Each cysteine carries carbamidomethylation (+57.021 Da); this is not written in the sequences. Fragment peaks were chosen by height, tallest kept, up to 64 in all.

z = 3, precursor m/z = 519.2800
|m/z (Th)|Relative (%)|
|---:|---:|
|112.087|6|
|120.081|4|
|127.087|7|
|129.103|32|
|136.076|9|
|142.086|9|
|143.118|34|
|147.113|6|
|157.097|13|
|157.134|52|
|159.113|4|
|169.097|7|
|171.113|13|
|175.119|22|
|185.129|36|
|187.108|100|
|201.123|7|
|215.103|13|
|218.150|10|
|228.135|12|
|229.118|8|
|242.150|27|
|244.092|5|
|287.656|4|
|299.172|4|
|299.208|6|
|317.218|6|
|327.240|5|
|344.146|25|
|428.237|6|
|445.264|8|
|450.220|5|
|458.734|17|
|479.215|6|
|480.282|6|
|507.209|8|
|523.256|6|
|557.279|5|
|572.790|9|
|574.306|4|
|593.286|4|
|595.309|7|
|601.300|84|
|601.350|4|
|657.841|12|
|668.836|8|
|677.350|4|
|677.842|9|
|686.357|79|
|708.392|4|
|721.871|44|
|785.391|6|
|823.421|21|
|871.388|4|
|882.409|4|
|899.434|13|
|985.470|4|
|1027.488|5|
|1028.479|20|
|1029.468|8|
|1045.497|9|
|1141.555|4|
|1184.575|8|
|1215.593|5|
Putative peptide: LAGIGVENVEENRR (high)
Error: +4.3 ppm; Matched intensity: 67%; Backbone bonds with an ion: 10 of 13; Neutral mass: 1554.818 Da
Annotation: y1 175.119, y3 445.264, y4 574.306, y4^2 287.656, y7^2 458.734, y8 1045.497, y8^2 523.256, y9^2 572.790, y10^2 601.300, y11^2 657.841, y12^2 686.357, y13^2 721.871, b2 185.129, b3 242.150, y3-NH3 428.237, y4-NH3 557.279, y6-NH3 785.391, y7-NH3 899.434, y7-NH3^2 450.220, y8-H2O 1027.488, y8-NH3 1028.479, y10-NH3 1184.575, y12-H2O^2 677.350, y12-NH3^2 677.842, a2 157.134, int(GV-CO) 129.103, int(GI-CO) 143.118, int(GV) 157.097, int(GI) 171.113, int(VE-CO) 201.123, int(GIG) 228.135, int(VE) 229.118, int(EN) 244.092, int(AGIG) 299.172, imm R-NH3 112.087

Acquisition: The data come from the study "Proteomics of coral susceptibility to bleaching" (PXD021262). Experimental condition: organism: Montipora capitata; material: coral tissue and skeletal matrix. Digested with trypsin. How were the spectra acquired? On Q Exactive, using HCD.